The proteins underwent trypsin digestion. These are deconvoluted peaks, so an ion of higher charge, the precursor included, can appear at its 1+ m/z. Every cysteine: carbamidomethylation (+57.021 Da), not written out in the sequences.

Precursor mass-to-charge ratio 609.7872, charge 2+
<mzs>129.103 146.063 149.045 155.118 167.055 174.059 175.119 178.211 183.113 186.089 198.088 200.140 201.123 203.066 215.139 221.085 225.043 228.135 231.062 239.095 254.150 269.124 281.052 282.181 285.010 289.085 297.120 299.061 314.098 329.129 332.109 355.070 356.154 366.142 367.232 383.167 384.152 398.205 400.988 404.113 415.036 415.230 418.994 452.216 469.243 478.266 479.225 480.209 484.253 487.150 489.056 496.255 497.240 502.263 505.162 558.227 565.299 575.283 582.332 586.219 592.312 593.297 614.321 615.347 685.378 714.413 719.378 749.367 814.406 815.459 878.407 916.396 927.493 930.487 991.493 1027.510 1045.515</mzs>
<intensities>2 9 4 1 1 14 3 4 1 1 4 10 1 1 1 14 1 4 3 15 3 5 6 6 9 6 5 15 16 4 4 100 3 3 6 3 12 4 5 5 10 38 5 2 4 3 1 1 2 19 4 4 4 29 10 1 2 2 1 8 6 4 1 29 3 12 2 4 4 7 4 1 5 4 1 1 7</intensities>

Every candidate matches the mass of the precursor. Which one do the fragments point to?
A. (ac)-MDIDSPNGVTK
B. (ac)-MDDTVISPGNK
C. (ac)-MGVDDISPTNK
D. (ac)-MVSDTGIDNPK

The answer is B, (ac)-MDDTVISPGNK.

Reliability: 99%
Peak labels: 129.103 (y(1)-H2O), 146.063 (a(1)), 174.059 (b(1)), 269.124 (internal PGN), 289.085 (b(2)), 314.098 (internal DDT-H2O), 332.109 (internal DDT), 356.154 (internal SPGN), 398.205 (y(4)-NH3), 404.113 (b(3)), 415.230 (y(4)), 484.253 (y(5)-H2O), 487.150 (b(4)-H2O), 502.263 (y(5)), 505.162 (b(4)), 586.219 (b(5)-H2O), 615.347 (y(6)), 714.413 (y(7)), 815.459 (y(8)), 930.487 (y(9)), 1027.510 (y(10)-H2O), 1045.515 (y(10))